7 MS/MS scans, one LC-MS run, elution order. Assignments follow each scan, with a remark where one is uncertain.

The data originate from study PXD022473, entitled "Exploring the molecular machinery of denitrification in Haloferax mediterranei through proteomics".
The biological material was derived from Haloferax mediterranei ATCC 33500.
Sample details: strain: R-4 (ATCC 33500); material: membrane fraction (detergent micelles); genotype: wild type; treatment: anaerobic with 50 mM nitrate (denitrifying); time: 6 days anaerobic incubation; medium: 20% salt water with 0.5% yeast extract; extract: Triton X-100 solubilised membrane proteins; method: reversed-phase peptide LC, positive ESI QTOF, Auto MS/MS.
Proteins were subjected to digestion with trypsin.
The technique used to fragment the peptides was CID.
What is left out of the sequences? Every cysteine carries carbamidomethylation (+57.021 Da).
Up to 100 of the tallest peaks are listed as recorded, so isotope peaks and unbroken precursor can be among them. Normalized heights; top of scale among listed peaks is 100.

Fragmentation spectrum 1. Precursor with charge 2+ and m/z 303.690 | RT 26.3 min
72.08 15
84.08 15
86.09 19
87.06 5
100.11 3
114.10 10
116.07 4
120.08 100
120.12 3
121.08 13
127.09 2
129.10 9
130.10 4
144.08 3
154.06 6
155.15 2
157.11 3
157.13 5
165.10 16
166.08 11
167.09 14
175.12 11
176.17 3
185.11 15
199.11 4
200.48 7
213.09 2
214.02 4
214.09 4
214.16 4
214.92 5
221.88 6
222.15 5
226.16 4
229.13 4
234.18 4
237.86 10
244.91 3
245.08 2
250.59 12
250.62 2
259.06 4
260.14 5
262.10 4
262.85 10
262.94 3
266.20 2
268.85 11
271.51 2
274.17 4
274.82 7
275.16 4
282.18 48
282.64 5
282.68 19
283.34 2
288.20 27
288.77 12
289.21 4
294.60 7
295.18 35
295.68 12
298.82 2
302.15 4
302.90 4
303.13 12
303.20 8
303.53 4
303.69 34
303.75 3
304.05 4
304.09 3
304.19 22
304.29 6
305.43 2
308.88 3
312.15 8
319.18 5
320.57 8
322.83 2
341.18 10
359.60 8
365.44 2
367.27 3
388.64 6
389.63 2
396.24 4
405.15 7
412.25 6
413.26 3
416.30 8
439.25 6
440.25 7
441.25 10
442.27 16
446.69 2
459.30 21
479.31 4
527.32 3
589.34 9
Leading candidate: no reliable match
Neutral mass: 605.365 Da

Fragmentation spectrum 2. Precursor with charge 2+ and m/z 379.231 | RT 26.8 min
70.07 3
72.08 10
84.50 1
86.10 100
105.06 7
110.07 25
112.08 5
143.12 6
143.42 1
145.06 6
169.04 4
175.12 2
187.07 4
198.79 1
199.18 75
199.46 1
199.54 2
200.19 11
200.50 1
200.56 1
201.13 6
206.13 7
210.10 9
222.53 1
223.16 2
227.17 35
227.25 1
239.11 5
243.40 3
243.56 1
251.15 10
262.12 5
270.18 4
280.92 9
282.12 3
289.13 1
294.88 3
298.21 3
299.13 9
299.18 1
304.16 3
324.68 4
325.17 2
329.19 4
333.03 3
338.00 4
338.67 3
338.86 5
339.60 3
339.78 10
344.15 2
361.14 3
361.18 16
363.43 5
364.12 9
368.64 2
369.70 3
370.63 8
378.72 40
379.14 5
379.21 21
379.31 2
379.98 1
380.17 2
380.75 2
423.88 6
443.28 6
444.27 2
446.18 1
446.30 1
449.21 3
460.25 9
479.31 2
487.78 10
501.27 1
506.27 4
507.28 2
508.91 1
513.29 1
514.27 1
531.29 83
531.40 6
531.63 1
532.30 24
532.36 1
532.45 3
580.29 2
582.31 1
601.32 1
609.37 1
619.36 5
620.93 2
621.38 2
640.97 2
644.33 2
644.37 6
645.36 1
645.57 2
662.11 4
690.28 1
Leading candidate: IIAVGER - 0.90
Backbone bonds with an ion: 6 of 6
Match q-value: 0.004
Neutral mass: 756.447 Da
Explained peaks:
72.08: imm V
86.10: imm L/I
175.12: y1
187.07: GE internal
199.18: a2
200.19: a2 M+1
227.17: b2
298.21: b3
304.16: y2
344.15: y3-17
361.18: y3
460.25: y4
513.29: y5-18
514.27: y5-17
531.29: y5
644.37: y6

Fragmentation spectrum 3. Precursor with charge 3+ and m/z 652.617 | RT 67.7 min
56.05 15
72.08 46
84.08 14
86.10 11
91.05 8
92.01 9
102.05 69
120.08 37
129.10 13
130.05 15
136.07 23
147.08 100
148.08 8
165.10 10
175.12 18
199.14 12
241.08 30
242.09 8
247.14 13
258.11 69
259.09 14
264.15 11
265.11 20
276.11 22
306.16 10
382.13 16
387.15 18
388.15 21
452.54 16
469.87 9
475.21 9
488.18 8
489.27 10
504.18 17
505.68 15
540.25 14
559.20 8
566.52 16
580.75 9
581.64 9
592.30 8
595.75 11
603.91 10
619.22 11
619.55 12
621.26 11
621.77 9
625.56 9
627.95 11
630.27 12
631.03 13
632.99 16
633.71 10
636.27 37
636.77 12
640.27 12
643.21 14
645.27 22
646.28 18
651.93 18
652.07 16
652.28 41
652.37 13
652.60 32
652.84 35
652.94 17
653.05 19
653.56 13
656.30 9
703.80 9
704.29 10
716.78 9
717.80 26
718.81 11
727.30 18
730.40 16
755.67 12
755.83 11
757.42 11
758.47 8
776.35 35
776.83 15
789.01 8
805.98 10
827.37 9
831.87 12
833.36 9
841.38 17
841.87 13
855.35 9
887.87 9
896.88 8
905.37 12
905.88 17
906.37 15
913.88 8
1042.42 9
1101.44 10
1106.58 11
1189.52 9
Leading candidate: KTDDHEEWFTYVEEQ - 0.65; or something else - 0.35
Neutral mass: 1954.829 Da
Explained peaks:
72.08: imm V
102.05: imm E
120.08: imm F
130.05: y1-17
136.07: imm Y
147.08: y1
148.08: y1 M+1
258.11: y2-18
259.09: y2-17
276.11: y2
387.15: y3-18
636.27: b10-18^2+
636.77: b10-18^2+ M+1
645.27: b10^2+
717.80: b11-18^2+
776.35: b12^2+
831.87: b13-18^2+
855.35: b7
896.88: b14-17^2+
905.37: b14^2+

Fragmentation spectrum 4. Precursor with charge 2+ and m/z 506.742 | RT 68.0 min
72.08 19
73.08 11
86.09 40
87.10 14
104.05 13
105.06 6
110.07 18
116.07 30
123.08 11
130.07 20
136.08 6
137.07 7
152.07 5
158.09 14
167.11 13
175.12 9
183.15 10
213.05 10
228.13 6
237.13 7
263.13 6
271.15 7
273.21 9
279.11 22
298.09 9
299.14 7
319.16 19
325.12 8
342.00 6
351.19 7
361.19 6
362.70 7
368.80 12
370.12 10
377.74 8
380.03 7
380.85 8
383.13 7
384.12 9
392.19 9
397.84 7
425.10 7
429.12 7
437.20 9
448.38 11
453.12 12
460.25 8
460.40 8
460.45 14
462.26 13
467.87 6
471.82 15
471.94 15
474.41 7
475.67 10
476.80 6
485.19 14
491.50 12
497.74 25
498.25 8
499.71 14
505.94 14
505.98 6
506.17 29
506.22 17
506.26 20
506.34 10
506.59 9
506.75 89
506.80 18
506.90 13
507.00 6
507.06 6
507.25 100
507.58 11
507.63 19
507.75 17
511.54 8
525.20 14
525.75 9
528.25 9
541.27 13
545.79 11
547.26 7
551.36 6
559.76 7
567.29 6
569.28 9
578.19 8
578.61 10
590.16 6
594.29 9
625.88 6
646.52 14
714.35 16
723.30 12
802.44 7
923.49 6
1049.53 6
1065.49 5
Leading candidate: unassigned
Neutral mass: 1011.469 Da

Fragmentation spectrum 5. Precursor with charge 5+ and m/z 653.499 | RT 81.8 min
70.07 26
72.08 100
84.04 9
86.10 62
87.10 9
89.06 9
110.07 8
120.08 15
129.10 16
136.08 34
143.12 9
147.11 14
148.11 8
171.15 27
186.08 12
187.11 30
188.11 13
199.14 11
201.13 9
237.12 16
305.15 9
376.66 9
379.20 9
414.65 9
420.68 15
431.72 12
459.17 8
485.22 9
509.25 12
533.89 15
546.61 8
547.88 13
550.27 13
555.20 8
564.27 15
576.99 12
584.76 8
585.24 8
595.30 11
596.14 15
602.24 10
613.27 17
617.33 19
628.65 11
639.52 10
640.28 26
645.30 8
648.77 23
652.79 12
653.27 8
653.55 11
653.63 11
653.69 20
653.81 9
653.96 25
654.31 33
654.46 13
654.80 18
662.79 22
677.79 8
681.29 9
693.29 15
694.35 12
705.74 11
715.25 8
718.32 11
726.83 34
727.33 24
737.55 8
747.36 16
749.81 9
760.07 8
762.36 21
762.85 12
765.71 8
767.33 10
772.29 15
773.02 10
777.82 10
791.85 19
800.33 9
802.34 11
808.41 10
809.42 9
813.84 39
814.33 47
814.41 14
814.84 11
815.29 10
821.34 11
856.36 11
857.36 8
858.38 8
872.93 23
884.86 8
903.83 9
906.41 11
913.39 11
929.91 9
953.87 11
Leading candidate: no peptide assigned
Neutral mass: 3262.459 Da

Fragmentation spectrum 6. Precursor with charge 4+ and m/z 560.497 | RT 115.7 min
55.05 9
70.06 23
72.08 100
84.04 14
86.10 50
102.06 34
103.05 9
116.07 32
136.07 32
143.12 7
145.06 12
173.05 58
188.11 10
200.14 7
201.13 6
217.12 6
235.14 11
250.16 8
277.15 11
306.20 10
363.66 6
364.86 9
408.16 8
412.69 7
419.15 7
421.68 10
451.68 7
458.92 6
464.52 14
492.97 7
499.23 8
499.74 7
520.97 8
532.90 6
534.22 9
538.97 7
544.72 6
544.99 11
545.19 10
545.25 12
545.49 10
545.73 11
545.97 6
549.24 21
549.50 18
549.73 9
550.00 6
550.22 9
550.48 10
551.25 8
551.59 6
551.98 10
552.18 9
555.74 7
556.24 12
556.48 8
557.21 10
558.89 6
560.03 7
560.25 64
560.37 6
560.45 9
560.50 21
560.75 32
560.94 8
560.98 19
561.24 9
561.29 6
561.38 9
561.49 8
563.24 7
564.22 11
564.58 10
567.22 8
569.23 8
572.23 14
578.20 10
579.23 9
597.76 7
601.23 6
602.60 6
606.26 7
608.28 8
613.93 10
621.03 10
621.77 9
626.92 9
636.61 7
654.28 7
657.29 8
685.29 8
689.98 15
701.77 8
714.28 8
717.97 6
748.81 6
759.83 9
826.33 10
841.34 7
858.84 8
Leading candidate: unassigned
Neutral mass: 2237.959 Da

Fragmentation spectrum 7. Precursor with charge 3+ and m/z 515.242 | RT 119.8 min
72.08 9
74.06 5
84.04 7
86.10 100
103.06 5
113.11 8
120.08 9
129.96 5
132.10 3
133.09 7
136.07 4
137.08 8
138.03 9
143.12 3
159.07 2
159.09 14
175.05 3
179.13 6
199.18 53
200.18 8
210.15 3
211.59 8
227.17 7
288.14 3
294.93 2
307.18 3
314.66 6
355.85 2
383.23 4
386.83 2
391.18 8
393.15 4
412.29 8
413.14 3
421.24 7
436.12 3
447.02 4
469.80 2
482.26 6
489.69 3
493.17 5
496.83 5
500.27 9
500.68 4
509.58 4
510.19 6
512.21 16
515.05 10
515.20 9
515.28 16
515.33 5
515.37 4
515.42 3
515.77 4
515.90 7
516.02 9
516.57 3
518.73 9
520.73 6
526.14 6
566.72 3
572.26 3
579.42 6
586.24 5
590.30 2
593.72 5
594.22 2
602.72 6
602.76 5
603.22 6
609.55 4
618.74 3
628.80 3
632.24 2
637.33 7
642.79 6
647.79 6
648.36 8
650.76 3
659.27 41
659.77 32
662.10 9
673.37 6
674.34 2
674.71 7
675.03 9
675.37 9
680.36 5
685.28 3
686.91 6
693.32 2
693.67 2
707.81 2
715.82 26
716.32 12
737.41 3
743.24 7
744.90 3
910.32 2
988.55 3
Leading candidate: unknown
Neutral mass: 1542.704 Da